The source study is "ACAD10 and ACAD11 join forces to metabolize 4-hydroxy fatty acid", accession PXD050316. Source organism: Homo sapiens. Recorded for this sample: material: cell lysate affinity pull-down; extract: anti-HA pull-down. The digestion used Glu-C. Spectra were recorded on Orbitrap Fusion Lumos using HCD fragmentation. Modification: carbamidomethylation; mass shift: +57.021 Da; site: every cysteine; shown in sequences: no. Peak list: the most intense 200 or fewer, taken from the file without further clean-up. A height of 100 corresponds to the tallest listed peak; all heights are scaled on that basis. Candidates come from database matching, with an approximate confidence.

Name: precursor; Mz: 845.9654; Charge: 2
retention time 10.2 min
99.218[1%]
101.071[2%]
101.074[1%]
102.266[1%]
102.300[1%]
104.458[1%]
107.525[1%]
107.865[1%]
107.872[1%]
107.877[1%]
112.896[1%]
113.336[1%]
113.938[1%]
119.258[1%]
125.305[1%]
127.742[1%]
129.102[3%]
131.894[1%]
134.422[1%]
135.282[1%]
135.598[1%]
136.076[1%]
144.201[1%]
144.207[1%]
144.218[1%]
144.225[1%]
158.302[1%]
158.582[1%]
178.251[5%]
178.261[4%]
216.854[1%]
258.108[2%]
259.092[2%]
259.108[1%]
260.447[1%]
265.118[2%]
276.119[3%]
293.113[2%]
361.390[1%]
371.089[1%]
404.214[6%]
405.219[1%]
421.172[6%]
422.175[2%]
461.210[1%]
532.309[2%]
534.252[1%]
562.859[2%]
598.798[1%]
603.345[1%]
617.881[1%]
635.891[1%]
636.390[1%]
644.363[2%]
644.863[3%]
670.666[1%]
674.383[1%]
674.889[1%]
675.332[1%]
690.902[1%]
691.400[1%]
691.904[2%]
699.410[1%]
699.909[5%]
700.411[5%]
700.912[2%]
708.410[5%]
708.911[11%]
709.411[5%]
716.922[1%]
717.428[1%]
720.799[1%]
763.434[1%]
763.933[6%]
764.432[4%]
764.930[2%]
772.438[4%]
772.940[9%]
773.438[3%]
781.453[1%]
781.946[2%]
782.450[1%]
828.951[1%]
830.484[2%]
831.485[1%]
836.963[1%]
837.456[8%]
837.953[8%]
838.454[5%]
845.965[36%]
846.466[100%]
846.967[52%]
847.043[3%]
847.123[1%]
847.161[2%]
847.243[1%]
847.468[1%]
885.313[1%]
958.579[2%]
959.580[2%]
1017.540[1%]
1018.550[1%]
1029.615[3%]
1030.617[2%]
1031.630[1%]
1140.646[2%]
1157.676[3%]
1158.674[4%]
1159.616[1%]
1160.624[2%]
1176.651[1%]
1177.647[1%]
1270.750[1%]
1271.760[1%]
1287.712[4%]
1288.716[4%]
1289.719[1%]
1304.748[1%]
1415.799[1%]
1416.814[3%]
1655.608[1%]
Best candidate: YEQIQAKRAAKKQE (confidence 0.99)
Mods: none; Theoretical neutral mass: 1689.9162 Da; Precursor error: +0.0 ppm; Backbone bonds with an ion: 12 of 13; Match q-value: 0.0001; Organism: Homo sapiens; Observed mass: 1689.916 Da; Order not shown by the fragments: Y1-E2
Peak identities: y2 = 276.12, y3 = 404.21, y4 = 532.31, y5 = 603.35, y6 = 674.38, y7 = 830.48, y8 = 958.58, y9 = 1029.62, y10 = 1157.68, y11 = 1270.75, y12++ = 699.91, b2 = 293.11, b3 = 421.17, b4 = 534.25, b8 = 1017.54, b10 = 1159.62, b11 = 1287.71, b11++ = 644.36, b12 = 1415.80, b12++ = 708.41, b13++ = 772.44, y2-H2O = 258.11, y2-NH3 = 259.09, y10-NH3 = 1140.65, y12-H2O++ = 690.90, b12-H2O++ = 699.41, b13-H2O++ = 763.43, a2 = 265.12, prec-H2O++ = 836.96, prec-NH3++ = 837.46, prec++ = 845.97, Q immonium = 101.07, Y immonium = 136.08, y3 isotope = 405.22, b3 isotope = 422.18, b11++ isotope = 644.86, y12-H2O++ isotope = 691.40, y12++ isotope = 700.41, y12++ 2nd isotope = 700.91, y7 isotope = 831.49, prec-NH3++ isotope = 837.95, prec-NH3++ 2nd isotope = 838.45, y8 isotope = 959.58, b8 isotope = 1018.55, y9 isotope = 1030.62, y10 isotope = 1158.67, y11 isotope = 1271.76, b11 isotope = 1288.72, b11 2nd isotope = 1289.72